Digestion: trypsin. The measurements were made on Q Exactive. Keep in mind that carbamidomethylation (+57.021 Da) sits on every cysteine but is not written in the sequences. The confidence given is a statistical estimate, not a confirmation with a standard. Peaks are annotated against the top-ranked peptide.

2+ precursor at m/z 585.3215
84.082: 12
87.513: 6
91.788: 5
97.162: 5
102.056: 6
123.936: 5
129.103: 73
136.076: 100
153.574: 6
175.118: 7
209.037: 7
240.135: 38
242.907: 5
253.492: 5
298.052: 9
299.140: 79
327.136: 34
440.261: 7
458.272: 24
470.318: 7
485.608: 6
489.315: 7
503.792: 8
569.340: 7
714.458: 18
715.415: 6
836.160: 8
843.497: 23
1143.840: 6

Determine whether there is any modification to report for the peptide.
No, none to report.

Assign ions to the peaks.
489.315 y4, 714.458 y6 +KP, 843.497 y7 +E, 503.792 y8(2+) +Y, 327.136 b2 +YY, 129.103 y1-H2O, 569.340 y5-NH3, 299.140 a2, 440.261 internal PSVR, 84.082 immonium K-NH3, 102.056 immonium E, 136.076 immonium Y

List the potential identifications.
YYEKPSVRK - 98%

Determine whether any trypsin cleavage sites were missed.
1 found, after R8.

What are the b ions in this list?
b2.

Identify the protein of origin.
Small ribosomal subunit protein bS21 (rpsU, A0A0K2GJ41), residues 35 to 43.